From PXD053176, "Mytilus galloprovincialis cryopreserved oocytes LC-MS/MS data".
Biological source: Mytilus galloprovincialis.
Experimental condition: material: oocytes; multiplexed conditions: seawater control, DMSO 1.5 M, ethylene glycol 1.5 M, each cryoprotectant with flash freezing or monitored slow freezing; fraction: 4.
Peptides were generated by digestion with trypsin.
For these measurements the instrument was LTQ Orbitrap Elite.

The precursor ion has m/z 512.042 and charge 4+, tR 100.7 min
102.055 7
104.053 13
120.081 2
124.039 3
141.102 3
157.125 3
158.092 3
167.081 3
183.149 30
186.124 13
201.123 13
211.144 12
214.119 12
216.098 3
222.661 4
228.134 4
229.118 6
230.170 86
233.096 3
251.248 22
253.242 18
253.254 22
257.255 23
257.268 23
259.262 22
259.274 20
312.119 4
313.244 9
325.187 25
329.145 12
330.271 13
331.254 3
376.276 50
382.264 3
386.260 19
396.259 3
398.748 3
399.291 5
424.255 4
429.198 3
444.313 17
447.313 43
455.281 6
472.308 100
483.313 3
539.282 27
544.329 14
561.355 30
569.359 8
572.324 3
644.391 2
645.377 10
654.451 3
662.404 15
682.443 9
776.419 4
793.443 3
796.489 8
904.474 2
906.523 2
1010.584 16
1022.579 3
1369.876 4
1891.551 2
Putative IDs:
#1 NK(tmt)PINVDIEMTNAK(tmt) | very strong
Molecular formula: C83[13C]8H155N21[15N]2O27S | Monoisotopic mass: 2044.1393 Da | Cleavages seen: 10 of 13 | Species: Mytilus galloprovincialis | Observed mass: 2044.139 Da
Assignments:
102.055  immonium E
104.053  immonium M
183.149  int(PI-CO)
186.124  int(NV-CO)
201.123  int(DI-CO)
211.144  int(PI)
214.119  int(NV)
216.098  int(TN)
228.134  int(IN)
229.118  int(DI)
230.170  intact tag
233.096  int(MT)
325.187  int(PIN)
329.145  int(NVD)
376.276  y1
398.748  b5++
424.255  int(PINV)
444.313  a2
447.313  y2
455.281  b2-NH3
472.308  b2
539.282  int(PINVD)
544.329  y3-NH3
561.355  y3
569.359  b3
644.391  y4-H2O
645.377  y4-NH3
654.451  a4
662.404  y4
682.443  b4
776.419  y5-NH3
793.443  y5
796.489  b5
904.474  y6-H2O
1010.584  b7